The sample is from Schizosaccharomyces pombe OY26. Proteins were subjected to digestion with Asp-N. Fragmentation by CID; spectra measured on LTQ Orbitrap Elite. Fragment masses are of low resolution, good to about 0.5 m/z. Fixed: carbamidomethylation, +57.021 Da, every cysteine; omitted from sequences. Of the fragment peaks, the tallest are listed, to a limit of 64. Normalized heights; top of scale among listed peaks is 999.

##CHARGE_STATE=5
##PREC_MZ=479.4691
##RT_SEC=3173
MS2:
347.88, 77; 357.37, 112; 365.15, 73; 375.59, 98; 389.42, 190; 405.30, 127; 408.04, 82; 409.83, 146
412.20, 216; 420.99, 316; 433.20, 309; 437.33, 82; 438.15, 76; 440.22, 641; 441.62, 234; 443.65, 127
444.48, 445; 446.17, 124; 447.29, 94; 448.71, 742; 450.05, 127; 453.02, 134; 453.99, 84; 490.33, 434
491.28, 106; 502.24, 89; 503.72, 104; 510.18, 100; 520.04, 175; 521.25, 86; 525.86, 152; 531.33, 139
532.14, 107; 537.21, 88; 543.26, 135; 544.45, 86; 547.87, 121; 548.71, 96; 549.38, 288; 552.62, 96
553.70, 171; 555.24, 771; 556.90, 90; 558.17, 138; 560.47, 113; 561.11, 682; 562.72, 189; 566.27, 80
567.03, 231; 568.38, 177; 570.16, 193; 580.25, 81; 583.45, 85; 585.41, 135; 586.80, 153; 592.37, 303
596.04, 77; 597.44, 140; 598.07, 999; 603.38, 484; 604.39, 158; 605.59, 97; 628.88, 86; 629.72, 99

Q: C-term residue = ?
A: Glutamate (E).

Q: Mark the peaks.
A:
| m/z | ion |
|---|---|
| 490.33 | y4+ |
| 603.38 | y5+ +L |
| 583.45 | b10++ |
| 555.24 | b15+++ |
| 491.28 | y4+ M+1 |
| 604.39 | y5+ M+1 |

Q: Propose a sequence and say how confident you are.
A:
#1 DSQKKVGFFKPKSNAQLTKLE - 0.99